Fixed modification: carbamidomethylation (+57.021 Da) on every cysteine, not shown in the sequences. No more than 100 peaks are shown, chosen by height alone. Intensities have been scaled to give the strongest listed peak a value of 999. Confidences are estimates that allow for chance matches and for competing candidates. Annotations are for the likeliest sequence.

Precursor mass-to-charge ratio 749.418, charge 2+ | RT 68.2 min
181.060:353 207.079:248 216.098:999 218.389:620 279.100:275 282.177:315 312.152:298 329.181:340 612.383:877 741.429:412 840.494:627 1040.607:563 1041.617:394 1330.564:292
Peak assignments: 216.10 [b2], 312.15 [b3-17], 329.18 [b3], 612.38 [y5], 741.43 [y6], 840.49 [y7], 1040.61 [y9], 1041.62 [y9 13C]
Proposed sequence: SQLESLVEPLINR (secure, 99%)
Molecular formula: C65H112N18O22
Calculated monoisotopic mass: 1496.8199 Da
Matched intensity: 68%
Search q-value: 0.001
Species: Aspergillus fumigatus
Measured neutral mass: 1496.821 Da
Order not shown by the fragments: S1-Q2, S5-L6, P9-R13

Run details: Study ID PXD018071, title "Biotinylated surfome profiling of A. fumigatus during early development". Material from Aspergillus fumigatus CEA10 was analysed. Recorded for this sample: strain: CEA10; extract: SDS buffer extract. Proteolytic enzyme: trypsin. Spectra from Q Exactive HF.